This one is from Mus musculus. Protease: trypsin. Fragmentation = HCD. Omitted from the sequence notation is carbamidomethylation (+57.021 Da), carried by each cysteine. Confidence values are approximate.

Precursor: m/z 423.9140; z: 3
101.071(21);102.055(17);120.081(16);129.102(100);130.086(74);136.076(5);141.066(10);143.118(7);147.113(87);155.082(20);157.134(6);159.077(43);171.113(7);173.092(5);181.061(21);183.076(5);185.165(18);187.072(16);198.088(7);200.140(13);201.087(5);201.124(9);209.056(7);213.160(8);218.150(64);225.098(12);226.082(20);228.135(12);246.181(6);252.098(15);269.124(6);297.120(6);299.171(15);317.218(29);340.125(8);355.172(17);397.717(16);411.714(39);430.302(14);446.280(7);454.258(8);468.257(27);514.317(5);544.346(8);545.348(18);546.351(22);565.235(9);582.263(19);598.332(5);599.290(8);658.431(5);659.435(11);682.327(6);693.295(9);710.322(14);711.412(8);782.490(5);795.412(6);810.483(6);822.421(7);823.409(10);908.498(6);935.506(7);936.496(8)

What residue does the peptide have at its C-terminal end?
K = lysine.

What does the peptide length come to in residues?
11 residues long.

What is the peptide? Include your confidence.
{"QNAERQLLVAK": "near certain"}

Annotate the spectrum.
101.071	a1
102.055	immonium E
129.102	y1-H2O
130.086	y1-NH3
143.118	int VA-CO
147.113	y1
171.113	int VA
173.092	int AE-CO
183.076	int AE-H2O
185.165	int LV-CO
200.140	y2-H2O
201.087	int AE
201.124	y2-NH3
213.160	int LV
218.150	y2
225.098	b2-H2O
226.082	b2-NH3
297.120	b3-NH3
317.218	y3
355.172	b6-H2O++
411.714	b7-H2O++
430.302	y4
468.257	b8-H2O++
514.317	y9++
582.263	b5-NH3
599.290	b5
710.322	b6-NH3
822.421	b7-H2O
823.409	b7-NH3
935.506	b8-H2O
936.496	b8-NH3

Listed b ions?
b5.

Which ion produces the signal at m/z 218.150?
m/z 218.150: y2, the last 2 residues (AK), charge 1+.